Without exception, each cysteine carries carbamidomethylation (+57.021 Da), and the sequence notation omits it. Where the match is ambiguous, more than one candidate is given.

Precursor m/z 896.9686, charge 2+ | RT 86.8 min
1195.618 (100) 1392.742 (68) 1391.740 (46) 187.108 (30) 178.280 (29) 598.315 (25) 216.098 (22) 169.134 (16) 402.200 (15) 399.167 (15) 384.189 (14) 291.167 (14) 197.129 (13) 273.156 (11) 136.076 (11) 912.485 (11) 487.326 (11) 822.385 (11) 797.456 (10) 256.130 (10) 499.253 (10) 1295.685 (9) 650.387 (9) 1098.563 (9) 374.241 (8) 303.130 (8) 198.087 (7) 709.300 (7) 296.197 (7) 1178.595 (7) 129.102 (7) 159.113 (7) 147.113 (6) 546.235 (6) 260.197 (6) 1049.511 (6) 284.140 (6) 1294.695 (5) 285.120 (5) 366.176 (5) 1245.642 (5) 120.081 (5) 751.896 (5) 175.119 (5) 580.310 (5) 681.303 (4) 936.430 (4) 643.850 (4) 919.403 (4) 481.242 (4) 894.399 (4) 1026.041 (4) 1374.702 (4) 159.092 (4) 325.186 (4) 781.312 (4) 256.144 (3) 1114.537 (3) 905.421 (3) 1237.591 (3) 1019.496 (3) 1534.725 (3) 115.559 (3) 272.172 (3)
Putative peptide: VSSQPVPWDFYINLK (confidence 99%)
Mods: none; Elemental formula: C86H125N19O23; Monoisotopic mass: 1791.9196 Da; Precursor error: +1.7 ppm; Backbone bonds with an ion: 12 of 14; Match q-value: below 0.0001; Protein match: Mitotic checkpoint serine/threonine-protein kinase BUB1 beta (BUB1B, O60566); Residues: 796-810; Residues the ladder does not order: V1-S2, S3-Q4
Peak annotations:
1195.618 (100)[y9] 1392.742 (68)[y11 M+1] 1391.740 (46)[y11] 187.108 (30)[b2] 178.280 (29)[?] 598.315 (25)[b6] 216.098 (22)[SQ internal] 169.134 (16)[PV-CO internal] 402.200 (15)[b4] 399.167 (15)[PWD internal] 384.189 (14)[b4-H2O] 291.167 (14)[?] 197.129 (13)[PV internal] 273.156 (11)[?] 136.076 (11)[Y immonium] 912.485 (11)[y7] 487.326 (11)[y4] 822.385 (11)[PWDFYI internal] 797.456 (10)[y6] 256.130 (10)[b3-H2O] 499.253 (10)[b5] 1295.685 (9)[?] 650.387 (9)[y5] 1098.563 (9)[y8] 374.241 (8)[y3] 303.130 (8)[SSQ internal] 198.087 (7)[SQ-H2O internal] 709.300 (7)[PWDFY internal] 296.197 (7)[?] 1178.595 (7)[y9-NH3] 129.102 (7)[y1-H2O] 159.113 (7)[a2] 147.113 (6)[y1] 546.235 (6)[PWDF internal] 260.197 (6)[y2] 1049.511 (6)[?] 284.140 (6)[PW internal] 1294.695 (5)[y10] 285.120 (5)[SSQ-H2O internal] 366.176 (5)[?] 1245.642 (5)[?] 120.081 (5)[F immonium] 751.896 (5)[y12-NH3++] 175.119 (5)[?] 580.310 (5)[b6-H2O] 681.303 (4)[?] 936.430 (4)[?] 643.850 (4)[?] 919.403 (4)[?] 481.242 (4)[b5-H2O] 894.399 (4)[?] 1026.041 (4)[?] 1374.702 (4)[y11-NH3] 159.092 (4)[W immonium] 325.186 (4)[QPV internal] 781.312 (4)[?] 256.144 (3)[PW-CO internal] 1114.537 (3)[?] 905.421 (3)[?] 1237.591 (3)[?] 1019.496 (3)[?] 1534.725 (3)[?] 115.559 (3)[?] 272.172 (3)[?]

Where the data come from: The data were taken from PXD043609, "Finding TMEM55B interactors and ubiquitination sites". This one is from Homo sapiens. Conditions of this sample: strain: U2OS; material: cells; genotype: overexpression of TMEM55B-GFP; extract: GFP immunoprecipitation, gel bands. Digestion: trypsin. The spectra come from Orbitrap Fusion Lumos, and fragmentation was by HCD.